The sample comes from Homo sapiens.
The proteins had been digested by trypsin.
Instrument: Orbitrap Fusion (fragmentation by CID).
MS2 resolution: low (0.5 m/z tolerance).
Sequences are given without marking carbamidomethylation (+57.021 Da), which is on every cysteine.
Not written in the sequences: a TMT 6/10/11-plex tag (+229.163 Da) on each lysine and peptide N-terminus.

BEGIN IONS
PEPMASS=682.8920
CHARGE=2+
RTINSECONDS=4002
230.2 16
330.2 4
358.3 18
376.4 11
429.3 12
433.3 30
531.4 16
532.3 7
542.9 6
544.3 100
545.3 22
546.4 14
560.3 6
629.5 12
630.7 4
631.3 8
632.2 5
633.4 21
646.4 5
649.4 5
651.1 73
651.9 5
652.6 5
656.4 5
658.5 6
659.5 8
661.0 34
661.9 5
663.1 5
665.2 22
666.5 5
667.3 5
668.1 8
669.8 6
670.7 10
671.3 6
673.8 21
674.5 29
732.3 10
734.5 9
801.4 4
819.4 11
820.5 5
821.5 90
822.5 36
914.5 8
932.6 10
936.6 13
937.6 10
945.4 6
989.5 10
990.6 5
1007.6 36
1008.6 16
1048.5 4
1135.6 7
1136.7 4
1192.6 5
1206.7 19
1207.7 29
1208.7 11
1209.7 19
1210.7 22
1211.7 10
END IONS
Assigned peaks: 376.4: y1 +K; 433.3: y2 +G; 546.4: y3 +I; 633.4: y4 +S; 734.5: y5 +T; 821.5: y6 +S; 936.6: y7 +D; 1007.6: y8 +A; 358.3: b1 +Q; 429.3: b2 +A; 544.3: b3 +D; 631.3: b4 +S; 732.3: b5 +T; 819.4: b6 +S; 932.6: b7 +I; 989.5: b8 +G; 801.4: b6-H2O; 914.5: b7-H2O; 330.2: a1; 673.8: p-H2O 2+; 545.3: b3 isotope; 820.5: b6 isotope; 822.5: y6 isotope; 937.6: y7 isotope; 1008.6: y8 isotope
Possible sequences:
1. QADSTSIGK, 0.99
Modifications: only the fixed ones; Calculated monoisotopic mass: 1363.7713 Da; Mass error: -1.3 ppm; Explained intensity: 54%; Bonds covered: 8 of 8; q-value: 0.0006; Taxon: Homo sapiens; Measured neutral mass: 1363.769 Da; Residues the ladder does not order: none